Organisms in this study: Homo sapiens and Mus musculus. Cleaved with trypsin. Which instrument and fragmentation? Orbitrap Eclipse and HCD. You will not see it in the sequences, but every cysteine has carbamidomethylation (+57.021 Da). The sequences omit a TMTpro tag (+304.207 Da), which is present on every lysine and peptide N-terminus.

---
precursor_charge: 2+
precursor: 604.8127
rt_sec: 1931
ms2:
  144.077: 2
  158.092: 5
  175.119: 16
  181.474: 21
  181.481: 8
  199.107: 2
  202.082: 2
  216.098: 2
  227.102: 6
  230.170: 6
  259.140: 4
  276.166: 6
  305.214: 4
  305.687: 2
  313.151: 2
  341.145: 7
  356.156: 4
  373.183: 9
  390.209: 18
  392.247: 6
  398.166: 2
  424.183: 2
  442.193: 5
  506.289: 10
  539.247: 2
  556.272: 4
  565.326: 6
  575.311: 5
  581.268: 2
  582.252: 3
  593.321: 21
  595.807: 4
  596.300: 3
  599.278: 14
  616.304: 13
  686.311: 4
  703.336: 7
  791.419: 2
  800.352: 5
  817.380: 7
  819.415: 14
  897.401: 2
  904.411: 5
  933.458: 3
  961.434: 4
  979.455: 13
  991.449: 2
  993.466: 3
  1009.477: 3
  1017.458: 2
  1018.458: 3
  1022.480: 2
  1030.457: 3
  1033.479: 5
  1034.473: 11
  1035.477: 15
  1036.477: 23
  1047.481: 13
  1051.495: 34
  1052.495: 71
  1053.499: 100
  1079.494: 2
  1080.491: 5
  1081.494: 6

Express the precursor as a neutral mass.
The expression (m/z − 1.00728) × 2 evaluates to 1207.611 Da.

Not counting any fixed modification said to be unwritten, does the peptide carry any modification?
The answer is no.

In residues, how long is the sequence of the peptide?
A total of 8 residues.

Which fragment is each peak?
* 175.119 = y1 +R
* 276.166 = y2 +T
* 390.209 = y3 +N
* 616.304 = y5 +PE
* 703.336 = y6 +S
* 817.380 = y7 +N
* 392.247 = b1 +S
* 506.289 = b2 +N
* 593.321 = b3 +S
* 819.415 = b5 +PE
* 933.458 = b6 +N
* 158.092 = y1-NH3
* 259.140 = y2-NH3
* 373.183 = y3-NH3
* 599.278 = y5-NH3
* 686.311 = y6-NH3
* 800.352 = y7-NH3
* 575.311 = b3-H2O
* 565.326 = a3
* 791.419 = a5
* 595.807 = prec-H2O²⁺
* 596.300 = prec-NH3²⁺
* 341.145 = internal PEN
* 442.193 = internal PENT
* 305.214 = tag ion

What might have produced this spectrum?
1. SNSPENTR, probability 99%

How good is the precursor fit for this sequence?
m/z (calc) = 604.8132; error = -0.8 ppm.